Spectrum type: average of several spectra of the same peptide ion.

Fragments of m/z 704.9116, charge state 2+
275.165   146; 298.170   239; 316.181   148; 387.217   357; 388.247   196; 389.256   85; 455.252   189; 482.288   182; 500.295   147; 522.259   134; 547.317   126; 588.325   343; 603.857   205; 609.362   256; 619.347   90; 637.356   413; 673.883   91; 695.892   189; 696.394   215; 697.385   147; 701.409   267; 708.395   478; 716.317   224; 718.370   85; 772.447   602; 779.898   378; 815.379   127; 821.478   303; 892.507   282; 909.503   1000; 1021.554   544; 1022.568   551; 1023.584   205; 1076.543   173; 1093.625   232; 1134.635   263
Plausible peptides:
1) TTLALHAIAEIQK (firm)
PTMs: none | Formula: C63H109N17O19 | Bonds covered: 10 of 12
Annotation:
909.503 → y8
772.447 → y7
1022.568 → y9
1021.554 → b10
708.395 → b7
637.356 → b6
387.217 → b4
588.325 → y5
821.478 → b8
892.507 → b9
701.409 → y6
1134.635 → b11
609.362 → a6
298.170 → b3-H2O
1093.625 → y10
696.394 → p-NH3²⁺
1023.584 → y9+i
603.857 → y11²⁺
388.247 → y3
695.892 → p-H2O²⁺
455.252 → y8²⁺
482.288 → b5-H2O
316.181 → b3
500.295 → b5
275.165 → y2
547.317 → y10²⁺
619.347 → b6-H2O
389.256 → y3+i

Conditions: The material is from Zea mays. Fragmentation mode: CID.